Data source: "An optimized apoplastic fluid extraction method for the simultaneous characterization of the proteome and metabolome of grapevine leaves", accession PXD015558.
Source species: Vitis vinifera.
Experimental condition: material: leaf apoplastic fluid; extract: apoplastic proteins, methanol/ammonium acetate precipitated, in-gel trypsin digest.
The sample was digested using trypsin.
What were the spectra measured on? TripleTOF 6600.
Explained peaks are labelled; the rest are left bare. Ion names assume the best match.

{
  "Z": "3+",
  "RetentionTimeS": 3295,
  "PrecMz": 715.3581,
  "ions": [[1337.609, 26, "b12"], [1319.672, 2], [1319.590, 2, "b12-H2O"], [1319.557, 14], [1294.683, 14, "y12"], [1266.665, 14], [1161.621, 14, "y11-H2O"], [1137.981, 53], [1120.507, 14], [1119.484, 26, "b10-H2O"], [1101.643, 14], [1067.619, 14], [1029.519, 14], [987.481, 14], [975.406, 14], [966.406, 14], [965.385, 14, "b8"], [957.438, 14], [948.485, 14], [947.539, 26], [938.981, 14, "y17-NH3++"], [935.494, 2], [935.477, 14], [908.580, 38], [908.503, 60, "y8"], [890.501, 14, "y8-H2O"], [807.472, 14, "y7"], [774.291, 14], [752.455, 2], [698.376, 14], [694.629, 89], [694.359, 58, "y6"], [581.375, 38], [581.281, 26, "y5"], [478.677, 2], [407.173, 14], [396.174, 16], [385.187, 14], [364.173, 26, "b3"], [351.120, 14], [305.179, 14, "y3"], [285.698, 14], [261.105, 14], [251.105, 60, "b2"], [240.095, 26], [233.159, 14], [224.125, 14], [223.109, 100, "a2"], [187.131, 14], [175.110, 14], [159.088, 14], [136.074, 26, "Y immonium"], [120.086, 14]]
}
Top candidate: SYLFSDHDATVTILFEGTK 99%
Molecular formula: C98H146N22O32
Theoretical neutral mass: 2143.0474 Da
Share of listed intensity explained: 44%
Backbone bonds with an ion: 9 of 18
Protein: Subtilisin-like protease SBT1.7 (VIT_07s0129g00490, F6HSV1)
Residues: 461-479
Order taken from the database: S1-Y2, F4-H7, A9-V11, F15-E16, G17-K19